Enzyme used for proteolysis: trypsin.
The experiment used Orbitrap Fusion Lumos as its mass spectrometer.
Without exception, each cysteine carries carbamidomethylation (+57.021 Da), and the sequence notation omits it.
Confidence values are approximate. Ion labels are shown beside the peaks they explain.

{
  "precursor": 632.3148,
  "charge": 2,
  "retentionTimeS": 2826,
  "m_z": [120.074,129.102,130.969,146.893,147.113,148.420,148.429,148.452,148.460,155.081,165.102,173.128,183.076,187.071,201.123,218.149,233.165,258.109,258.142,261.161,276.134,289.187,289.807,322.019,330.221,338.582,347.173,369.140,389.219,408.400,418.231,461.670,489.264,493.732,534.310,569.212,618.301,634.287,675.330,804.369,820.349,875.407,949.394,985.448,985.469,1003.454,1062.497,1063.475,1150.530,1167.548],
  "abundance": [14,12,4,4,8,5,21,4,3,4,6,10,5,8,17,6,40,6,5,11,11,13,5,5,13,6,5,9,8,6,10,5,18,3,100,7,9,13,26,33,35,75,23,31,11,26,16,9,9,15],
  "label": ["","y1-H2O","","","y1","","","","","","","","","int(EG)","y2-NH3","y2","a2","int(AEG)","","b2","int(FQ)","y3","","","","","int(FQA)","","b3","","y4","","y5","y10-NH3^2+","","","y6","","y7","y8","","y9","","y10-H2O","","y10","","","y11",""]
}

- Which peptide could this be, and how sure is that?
  IFQAEGEAEAAK [0.99]